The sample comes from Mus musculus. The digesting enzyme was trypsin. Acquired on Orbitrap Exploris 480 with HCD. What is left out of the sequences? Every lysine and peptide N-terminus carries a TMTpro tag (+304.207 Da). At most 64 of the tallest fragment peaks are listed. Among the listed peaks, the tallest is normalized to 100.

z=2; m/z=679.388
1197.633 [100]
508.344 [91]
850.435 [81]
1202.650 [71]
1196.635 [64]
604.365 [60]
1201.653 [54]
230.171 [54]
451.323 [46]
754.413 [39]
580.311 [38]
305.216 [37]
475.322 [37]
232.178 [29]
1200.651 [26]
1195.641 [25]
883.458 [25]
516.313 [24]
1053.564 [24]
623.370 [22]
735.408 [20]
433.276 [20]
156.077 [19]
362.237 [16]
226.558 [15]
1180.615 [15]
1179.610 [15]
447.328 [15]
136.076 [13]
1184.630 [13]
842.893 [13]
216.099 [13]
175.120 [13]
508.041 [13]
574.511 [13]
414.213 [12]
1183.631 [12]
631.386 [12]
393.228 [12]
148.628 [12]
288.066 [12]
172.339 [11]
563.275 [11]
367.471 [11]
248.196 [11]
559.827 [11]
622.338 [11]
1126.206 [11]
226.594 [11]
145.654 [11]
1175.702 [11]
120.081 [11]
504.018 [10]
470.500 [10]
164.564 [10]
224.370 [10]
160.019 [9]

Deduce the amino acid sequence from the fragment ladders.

The precursor's neutral mass is 1356.761 Da, given m/z 679.388 and charge 2+.

Series: y; read from: C-terminus; start: water plus a proton (19.018):
y1 451.323: +432.305 = K(+304.21)
y2 508.344: +57.021 = G
y3 623.370: +115.026 = D
y4 754.413: +131.043 = M
y5 883.458: +129.045 = E
From the last y ion to the intact peptide (MH+): 474.31 = a mass that would fit A + V, or G + L/I, after taking off the terminal +304.21

b ladder, starting at 1.007 for a proton, read from the N-terminus:
b1 362.237: +361.230 = G with the terminal +304.21
b2 475.322: +113.085 = L/I
b3 604.365: +129.043 = E
b4 735.408: +131.043 = M
b5 850.435: +115.027 = D
MH+ less water exceeds the last b ion by 489.32, corresponding to a mass that would fit G + K(+304.21)

The peptide GIEMDGK is the match, with a theoretical mass of 1356.757 Da. The masses do not tell L from I, so that choice is not read from the ladders.

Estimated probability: 99%
Peak annotations: {"y1": 451.323, "y2": 508.344, "y3": 623.370, "y4": 754.413, "y5": 883.458, "b1": 362.237, "b2": 475.322, "b3": 604.365, "b4": 735.408, "b5": 850.435, "a2": 447.328, "tag ion": 305.216}